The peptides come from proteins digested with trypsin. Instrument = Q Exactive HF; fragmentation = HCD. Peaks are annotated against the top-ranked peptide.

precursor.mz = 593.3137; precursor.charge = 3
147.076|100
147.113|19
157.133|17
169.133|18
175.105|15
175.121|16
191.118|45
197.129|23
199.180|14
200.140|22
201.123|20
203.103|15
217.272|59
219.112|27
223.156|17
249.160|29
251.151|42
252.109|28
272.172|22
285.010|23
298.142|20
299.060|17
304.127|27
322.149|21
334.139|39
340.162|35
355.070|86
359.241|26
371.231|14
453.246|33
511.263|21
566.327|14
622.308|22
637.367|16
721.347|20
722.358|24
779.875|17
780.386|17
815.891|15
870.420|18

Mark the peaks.
y1 147.076, y4 511.263, b2 203.103, b3 340.162, b4 453.246, b5 566.327, b6 637.367, b3-18 322.149, a2 175.105

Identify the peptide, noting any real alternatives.
TTHLIAKEEMIHNLQ
Match confidence: 99%
Also possible: none

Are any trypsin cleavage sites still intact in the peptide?
Yes, 1; the enzyme did not cut after K7.

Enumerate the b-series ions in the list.
b2, b3, b4, b5 and b6.

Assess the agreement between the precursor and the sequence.
From the calculated m/z, 593.3137, an error of 0.0 ppm follows.